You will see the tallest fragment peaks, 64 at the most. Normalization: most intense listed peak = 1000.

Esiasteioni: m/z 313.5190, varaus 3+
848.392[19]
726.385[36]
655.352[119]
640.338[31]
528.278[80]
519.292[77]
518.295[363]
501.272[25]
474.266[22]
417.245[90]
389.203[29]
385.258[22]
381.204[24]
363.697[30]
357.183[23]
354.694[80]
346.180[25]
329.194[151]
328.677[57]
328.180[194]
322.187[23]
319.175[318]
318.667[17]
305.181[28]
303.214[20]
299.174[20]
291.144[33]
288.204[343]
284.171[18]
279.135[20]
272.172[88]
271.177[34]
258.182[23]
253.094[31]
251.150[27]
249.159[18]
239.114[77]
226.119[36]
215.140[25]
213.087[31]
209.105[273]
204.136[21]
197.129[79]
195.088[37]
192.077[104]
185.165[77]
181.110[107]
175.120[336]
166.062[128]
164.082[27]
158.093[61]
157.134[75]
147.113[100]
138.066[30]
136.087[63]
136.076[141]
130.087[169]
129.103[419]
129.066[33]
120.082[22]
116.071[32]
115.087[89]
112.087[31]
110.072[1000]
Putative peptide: VLAHTQ[Deamidated]IR
Reliability: 0.99
Modified residues: deamidation on Q6
Formula: C41H71N13O12
Precursor mass error: +0.7 ppm
Backbone bonds with an ion: 6 of 7
Protein match: Large ribosomal subunit protein uL3 (rpl-3, P59671)
Assignments:
imm. H 110.072
imm. R-NH3 112.087
y_1-NH3 158.093
y_1 175.120
internal AH-CO 181.110
a_2 185.165
internal AH 209.105
internal HT 239.114
y_2-NH3 271.177
y_2 288.204
y_5-H2O^2 319.175
internal LAH 322.187
y_5^2 328.180
y_6-H2O^2 354.694
y_6^2 363.697
y_3 417.245
y_4-NH3 501.272
y_4 518.295
y_5 655.352
y_6 726.385

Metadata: Origin (species): Neurospora crassa. Sample details: strain: FGSC 2489; genotype: wild type; medium: Vogel's salts, pre-grown on 2% sucrose; treatment: D-xylose; dose: 2 mM; time: 2 minute. Digest: trypsin. Spectra from Q Exactive.